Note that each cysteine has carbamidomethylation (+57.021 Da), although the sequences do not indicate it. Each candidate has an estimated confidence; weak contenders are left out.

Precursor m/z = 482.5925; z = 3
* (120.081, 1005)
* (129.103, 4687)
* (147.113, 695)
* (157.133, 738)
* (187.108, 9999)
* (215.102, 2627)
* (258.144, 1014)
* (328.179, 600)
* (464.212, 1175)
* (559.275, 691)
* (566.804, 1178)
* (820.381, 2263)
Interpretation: DVVAIKFNPADEK
Assignment confidence: 90%
Not ruled out: none
Molecular formula: C65H104N16O21
Calculated mass: 1444.7562 Da
Precursor error: -0.4 ppm
Share of listed intensity explained: 91%
Neutral mass: 1444.756 Da
Residues whose order the peaks leave open: D1-V2, A4-K6, F7-N8, P9-E12
Peaks accounted for:
- y1, 147.113
- y5, 559.275
- y7, 820.381
- y10++, 566.804
- b2, 215.102
- y1-H2O, 129.103
- y2-H2O, 258.144
- a2, 187.108
- Imm-F, 120.081

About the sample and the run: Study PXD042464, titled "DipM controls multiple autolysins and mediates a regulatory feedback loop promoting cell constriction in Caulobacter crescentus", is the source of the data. Biological source: Caulobacter vibrioides. The sample: strain: NA1000 derivative; material: cells; extract: anti-FLAG co-immunoprecipitation after formaldehyde crosslinking. The digest was prepared with trypsin. Setup: Q Exactive Plus, HCD.